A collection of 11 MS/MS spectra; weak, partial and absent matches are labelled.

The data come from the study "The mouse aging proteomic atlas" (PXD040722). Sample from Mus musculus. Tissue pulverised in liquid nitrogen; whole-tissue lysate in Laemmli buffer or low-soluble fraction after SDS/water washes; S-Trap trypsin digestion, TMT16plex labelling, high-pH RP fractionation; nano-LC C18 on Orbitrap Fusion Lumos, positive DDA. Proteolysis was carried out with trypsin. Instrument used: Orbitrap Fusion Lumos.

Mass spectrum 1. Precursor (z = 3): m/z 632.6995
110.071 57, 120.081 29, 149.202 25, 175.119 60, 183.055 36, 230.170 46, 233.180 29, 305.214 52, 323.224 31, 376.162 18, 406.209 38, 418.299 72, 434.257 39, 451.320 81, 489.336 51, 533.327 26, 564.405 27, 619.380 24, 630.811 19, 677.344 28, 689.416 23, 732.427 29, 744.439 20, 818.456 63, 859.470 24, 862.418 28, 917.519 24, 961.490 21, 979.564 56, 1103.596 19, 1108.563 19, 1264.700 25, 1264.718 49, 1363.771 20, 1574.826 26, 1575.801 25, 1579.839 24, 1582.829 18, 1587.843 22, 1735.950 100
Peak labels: y1 +R 175.12, y5 979.56, y8 +GEV 1264.70, y9 +V 1363.77, b1 +(+304.21)-E 434.26, b2 +V 533.33, b4 +VG 689.42, b5 +E 818.46, b6 +V 917.52, y2-NH3 376.16, tag ion 305.21
Shortlist:
1. (+304.21)-EVVGEVPGK(+304.21)W(+31.99)R	fairly confident, 90%
Modifications: a TMTpro tag on the N-terminus, a TMTpro tag on K9 and dioxidation on W10 | Precursor mass error: +0.3 ppm | Bond coverage: 7 of 10 | Organism: Mus musculus | Order not fixed by the main ion series: P7-W10

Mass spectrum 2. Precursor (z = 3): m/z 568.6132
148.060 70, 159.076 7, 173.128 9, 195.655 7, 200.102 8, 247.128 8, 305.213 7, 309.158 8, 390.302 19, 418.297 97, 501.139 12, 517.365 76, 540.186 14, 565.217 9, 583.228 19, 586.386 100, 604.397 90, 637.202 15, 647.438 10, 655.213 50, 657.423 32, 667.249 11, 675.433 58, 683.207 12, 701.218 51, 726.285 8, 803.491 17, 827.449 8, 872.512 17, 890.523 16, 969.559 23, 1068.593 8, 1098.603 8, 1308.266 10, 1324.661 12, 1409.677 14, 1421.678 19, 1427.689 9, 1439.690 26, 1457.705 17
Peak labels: y1 +E 148.06, y2 +V 247.13, y6 701.22, b1 +(+304.21)-I 418.30, b2 +V 517.37, b3 +S 604.40, b4 +A 675.43, b5 +Q 803.49, b6 +S 890.52, b11 1457.71, y6-H2O 683.21, b3-H2O 586.39, b4-H2O 657.42, b6-H2O 872.51, b10-H2O 1324.66, b11-H2O 1439.69, a1 390.30, a4 647.44, int SA 159.08, int AQ 200.10, tag ion 305.21
Shortlist:
1. (+304.21)-IVSAQSLAEDDVE with an aluminium ion in place of three protons (+23.958 Da); the site is not settled	fairly confident, 90%
Organism: Mus musculus

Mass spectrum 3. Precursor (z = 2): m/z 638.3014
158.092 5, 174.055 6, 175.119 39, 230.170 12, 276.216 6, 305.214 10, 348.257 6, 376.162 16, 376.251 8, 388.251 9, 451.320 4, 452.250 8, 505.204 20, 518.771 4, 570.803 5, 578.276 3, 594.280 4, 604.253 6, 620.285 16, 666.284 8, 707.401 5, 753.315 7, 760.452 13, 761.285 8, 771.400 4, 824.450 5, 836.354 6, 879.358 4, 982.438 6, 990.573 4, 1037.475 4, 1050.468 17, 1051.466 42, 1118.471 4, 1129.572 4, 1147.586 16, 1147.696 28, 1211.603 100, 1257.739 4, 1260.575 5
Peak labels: y1 +R 175.12, y5 666.28, y6 +S 753.32, b1 +(+304.21)-A 376.25, y1-NH3 158.09, y3-NH3 505.20, y7-CH4SO 836.35, a1 348.26, tag ion 305.21
Shortlist:
1. (+304.21)-AM(+15.99)SGSW(+31.99)ER	fairly confident, 85%
2. something else	doubtful, 15%
Modifications: a TMTpro tag on the N-terminus, oxidation on M2 and dioxidation on W6 | Precursor mass error: -0.3 ppm | Bond coverage: 4 of 7 | Organism: Mus musculus | Order not fixed by the main ion series: G4-E7

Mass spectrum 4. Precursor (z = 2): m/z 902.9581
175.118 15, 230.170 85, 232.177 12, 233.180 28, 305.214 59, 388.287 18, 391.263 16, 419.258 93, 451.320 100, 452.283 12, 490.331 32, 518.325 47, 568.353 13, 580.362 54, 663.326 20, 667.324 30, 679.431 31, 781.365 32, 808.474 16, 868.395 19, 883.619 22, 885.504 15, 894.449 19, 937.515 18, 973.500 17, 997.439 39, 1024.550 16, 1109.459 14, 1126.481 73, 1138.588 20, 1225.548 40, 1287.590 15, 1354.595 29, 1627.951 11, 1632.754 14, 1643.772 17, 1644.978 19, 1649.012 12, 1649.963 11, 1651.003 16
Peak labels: y1 +K[+304.2071] 451.32, y2 +E 580.36, y3 +V 679.43, y4 +E 808.47, y5 +E 937.52, y6 +S 1024.55, y7 +N 1138.59, y8 +C[+45.9877] 1287.59, b1 +[+304.2071]-N 419.26, b2 +V 518.33, b3 +C[+45.9877] 667.32, b4 +N 781.37, b5 +S 868.40, b6 +E 997.44, b7 +E 1126.48, b8 +V 1225.55, b9 +E 1354.60, b7-NH3 1109.46, a1 391.26, a2 490.33, precursor-NH3(2+) 894.45, tag ion 305.21
Shortlist:
1. [+304.2071]-NVC[+45.9877]NSEEVEK[+304.2071]	fairly confident, 90%
Organism: Mus musculus

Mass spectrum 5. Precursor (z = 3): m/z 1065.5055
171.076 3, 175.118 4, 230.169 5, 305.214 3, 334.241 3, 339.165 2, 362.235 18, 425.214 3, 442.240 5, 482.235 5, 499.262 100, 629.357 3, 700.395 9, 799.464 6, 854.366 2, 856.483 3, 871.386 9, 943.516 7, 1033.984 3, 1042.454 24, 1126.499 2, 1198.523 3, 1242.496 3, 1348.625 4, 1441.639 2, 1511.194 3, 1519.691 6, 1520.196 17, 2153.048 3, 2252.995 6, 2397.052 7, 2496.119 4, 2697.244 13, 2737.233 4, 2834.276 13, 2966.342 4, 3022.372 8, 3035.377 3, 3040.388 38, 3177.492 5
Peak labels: y1 +R 175.12, y4 +PP(+15.99)G 442.24, y5 +G 499.26, y9 871.39, y11 +GN 1042.45, y15 1441.64, y24(2+) 1126.50, y26(2+) +GS 1198.52, b1 +(+304.21)-G 362.24, b4 +PP(+15.99)G 629.36, b5 +A 700.40, b6 +V 799.46, b7 +G 856.48, b8 +S 943.52, b21 2153.05, b27(2+) 1348.63, y4-NH3 425.21, y5-NH3 482.24, y9-NH3 854.37, a1 334.24, int P(+15.99)G 171.08, int PP(+15.99)GA 339.17, tag ion 305.21
Shortlist:
1. (+304.21)-GPP(+15.99)GAVGSP(+15.99)GVNGAP(+15.99)GEAGRDGNP(+15.99)GSDGPP(+15.99)GR	doubtful, 35%
2. something else	leaning, 65%

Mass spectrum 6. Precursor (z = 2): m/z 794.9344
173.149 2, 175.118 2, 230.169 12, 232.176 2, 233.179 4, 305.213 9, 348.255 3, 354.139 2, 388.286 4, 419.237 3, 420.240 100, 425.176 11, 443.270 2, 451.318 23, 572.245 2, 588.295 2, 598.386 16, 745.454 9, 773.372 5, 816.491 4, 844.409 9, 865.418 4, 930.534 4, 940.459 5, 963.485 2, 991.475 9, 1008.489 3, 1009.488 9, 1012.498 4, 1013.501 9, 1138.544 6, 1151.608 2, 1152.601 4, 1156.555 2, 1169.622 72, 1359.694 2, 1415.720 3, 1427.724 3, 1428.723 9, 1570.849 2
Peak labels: y1 +K(+304.21) 451.32, y2 +F 598.39, y3 +F 745.45, y4 +A 816.49, y5 +N 930.53, y8 +E(-18.01)GA 1169.62, b1 +(+304.21)-D 420.24, b3 +E(-18.01)G 588.30, b5 +AN 773.37, b6 +A 844.41, b7 +F 991.48, b8 +F 1138.54, y8-H2O 1151.61, y8-NH3 1152.60, a7 963.49, int E(-18.01)GAN 354.14, tag ion 305.21
Shortlist:
1. (+304.21)-DE(-18.01)GANAFFK(+304.21)	fairly confident, 85%
2. something else	doubtful, 15%
Modifications: a TMTpro tag on the N-terminus, dehydration on E2 and a TMTpro tag on K9 | Precursor mass error: +0.0 ppm | Bond coverage: 7 of 8 | Organism: Mus musculus | Order not fixed by the main ion series: E2-G3

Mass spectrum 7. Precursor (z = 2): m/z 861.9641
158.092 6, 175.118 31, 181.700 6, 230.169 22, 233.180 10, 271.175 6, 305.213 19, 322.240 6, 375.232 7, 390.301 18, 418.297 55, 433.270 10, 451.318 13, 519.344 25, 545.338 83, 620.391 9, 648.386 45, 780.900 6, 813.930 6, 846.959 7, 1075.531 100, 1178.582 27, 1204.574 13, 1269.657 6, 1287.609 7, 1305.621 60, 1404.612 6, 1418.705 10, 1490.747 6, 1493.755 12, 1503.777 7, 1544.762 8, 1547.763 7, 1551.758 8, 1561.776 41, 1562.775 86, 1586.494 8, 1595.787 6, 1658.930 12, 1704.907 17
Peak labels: y1 +R 175.12, y3 +SI 375.23, y5 +VA 545.34, y11 1075.53, y12 +E 1204.57, y13 +T 1305.62, b1 +(+304.21)-L 418.30, b2 +T 519.34, b3 +E 648.39, b9 1178.58, y1-NH3 158.09, y2-NH3 271.18, y13-H2O 1287.61, a1 390.30, a3 620.39, tag ion 305.21
Shortlist:
1. (+304.21)-LTEPSSGSDVASIR	fairly confident, 90%
Modifications: a TMTpro tag on the N-terminus | Precursor mass error: +0.9 ppm | Bond coverage: 6 of 13 | Organism: Mus musculus | Order not fixed by the main ion series: P4-D9, V10-A11, S12-I13

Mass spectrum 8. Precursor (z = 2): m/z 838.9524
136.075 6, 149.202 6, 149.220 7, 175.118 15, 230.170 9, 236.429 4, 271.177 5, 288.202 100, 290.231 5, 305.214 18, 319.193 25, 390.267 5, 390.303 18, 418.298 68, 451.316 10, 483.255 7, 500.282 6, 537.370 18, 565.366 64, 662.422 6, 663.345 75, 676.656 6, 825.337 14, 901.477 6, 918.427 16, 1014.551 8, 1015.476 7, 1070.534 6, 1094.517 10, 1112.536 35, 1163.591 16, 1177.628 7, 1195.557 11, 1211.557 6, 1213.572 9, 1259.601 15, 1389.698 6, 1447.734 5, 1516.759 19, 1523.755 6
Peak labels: y1 +R 175.12, y2 +L 288.20, y4 +PD 500.28, y5 +Y 663.35, y8 +SAD(-18.01) 918.43, y9 +P 1015.48, y10 +P 1112.54, y11 +F 1259.60, b1 +(+304.21)-L 418.30, b2 +F 565.37, b3 +P 662.42, b7 1014.55, b8 +Y 1177.63, b10 +PD 1389.70, y2-NH3 271.18, y4-NH3 483.26, y10-H2O 1094.52, a1 390.30, a2 537.37, imm. Y 136.08, tag ion 305.21
Shortlist:
1. (+304.21)-LFPPSAD(-18.01)YPDLR	tentative, 60%
2. (+304.21)-LFPPS(-18.01)ADYPDLR	doubtful, 30%
The doubt is over which residue is modified.
Organism: Mus musculus

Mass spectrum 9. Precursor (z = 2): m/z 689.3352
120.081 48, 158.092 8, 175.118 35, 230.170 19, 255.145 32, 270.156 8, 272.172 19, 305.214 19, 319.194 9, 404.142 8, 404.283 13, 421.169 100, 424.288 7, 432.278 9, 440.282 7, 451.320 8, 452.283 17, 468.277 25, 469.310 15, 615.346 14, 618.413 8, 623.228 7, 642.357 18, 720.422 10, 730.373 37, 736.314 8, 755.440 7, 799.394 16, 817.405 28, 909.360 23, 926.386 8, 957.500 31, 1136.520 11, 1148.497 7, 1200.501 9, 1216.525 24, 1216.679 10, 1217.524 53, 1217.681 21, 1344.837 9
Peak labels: y1 +R 175.12, y2 +P 272.17, y3 +C[+45.9877] 421.17, y5 +SD 623.23, y6 +L 736.31, y7 +W[+3.9949] 926.39, b1 +[+304.2071]-F 452.28, b2 +W[+3.9949] 642.36, b3 +L 755.44, b5 +SD 957.50, y1-NH3 158.09, y2-NH3 255.15, y3-NH3 404.14, y7-NH3 909.36, a1 424.29, imm. F 120.08, tag ion 305.21
Shortlist:
1. [+304.2071]-FW[+3.9949]LSDC[+45.9877]PR	tentative, 40%
2. something else	tentative, 60%

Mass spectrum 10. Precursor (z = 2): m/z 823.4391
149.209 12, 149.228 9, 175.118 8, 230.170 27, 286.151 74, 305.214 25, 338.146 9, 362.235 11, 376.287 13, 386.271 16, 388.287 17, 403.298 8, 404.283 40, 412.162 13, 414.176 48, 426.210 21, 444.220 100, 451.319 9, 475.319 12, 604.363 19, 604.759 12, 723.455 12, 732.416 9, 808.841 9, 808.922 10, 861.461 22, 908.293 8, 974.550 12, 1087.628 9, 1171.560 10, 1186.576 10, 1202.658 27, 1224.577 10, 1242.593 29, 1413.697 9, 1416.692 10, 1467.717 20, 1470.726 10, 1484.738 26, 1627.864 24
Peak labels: y1 +R 175.12, y2 +E(-18.01) 286.15, y4 +AS 444.22, y10 1171.56, y11 +A 1242.59, b1 +(+304.21)-V 404.28, b2 +A 475.32, b3 +E 604.36, b4 +Q 732.42, b5 +E 861.46, b6 +L 974.55, b7 +L 1087.63, b8 +D 1202.66, y4-H2O 426.21, y11-H2O 1224.58, a1 376.29, tag ion 305.21
Shortlist:
1. (+304.21)-VAEQELLDASE(-18.01)R	tentative, 55%
2. (+304.21)-VAEQELLDAS(-18.01)ER	doubtful, 30%
The doubt is over which residue is modified.
Organism: Mus musculus

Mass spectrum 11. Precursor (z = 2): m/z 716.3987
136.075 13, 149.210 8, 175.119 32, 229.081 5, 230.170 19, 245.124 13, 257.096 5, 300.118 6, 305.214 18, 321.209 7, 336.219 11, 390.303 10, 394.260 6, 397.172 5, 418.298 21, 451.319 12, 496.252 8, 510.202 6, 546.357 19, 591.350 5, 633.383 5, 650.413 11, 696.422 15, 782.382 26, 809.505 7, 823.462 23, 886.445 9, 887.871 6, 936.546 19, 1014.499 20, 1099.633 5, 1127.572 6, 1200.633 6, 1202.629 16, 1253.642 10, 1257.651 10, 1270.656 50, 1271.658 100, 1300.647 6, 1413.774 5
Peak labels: y1 +R 175.12, y4 +YAS 496.25, y7 +SW(+3.99)L 886.45, y8 +Q 1014.50, b1 +(+304.21)-L 418.30, b2 +Q 546.36, b3 +S 633.38, b4 +W(+3.99) 823.46, b5 +L 936.55, y2-NH3 245.12, y6-NH3 782.38, a1 390.30, imm. Y 136.08, tag ion 305.21
Shortlist:
1. (+304.21)-LQSW(+3.99)LYASR	fairly confident, 90%
Modifications: a TMTpro tag on the N-terminus and oxidation to kynurenine on W4 | Precursor mass error: -1.0 ppm | Bond coverage: 6 of 8 | Organism: Mus musculus | Order not fixed by the main ion series: Y6-S8